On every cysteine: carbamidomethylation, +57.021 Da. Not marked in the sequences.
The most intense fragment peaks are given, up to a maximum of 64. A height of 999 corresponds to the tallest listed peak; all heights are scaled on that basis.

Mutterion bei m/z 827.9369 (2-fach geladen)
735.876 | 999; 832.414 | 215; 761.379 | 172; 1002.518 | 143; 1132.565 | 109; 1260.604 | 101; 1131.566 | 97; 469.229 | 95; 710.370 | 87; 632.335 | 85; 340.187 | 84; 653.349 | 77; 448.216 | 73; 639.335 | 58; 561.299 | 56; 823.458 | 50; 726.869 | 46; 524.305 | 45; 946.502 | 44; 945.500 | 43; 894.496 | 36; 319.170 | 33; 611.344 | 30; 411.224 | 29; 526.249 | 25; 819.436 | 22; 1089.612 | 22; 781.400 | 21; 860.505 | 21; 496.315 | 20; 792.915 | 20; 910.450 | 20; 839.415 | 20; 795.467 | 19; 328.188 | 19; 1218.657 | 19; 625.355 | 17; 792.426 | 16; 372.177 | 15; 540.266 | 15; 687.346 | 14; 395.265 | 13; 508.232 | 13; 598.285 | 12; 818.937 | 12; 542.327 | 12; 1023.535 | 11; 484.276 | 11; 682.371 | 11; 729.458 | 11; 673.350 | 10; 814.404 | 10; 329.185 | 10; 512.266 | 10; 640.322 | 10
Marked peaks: no ion series assigned
ID: not identified

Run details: The sample was obtained from Adineta vaga. Proteolysis was carried out with trypsin. Mass spectrometer used: timsTOF Pro.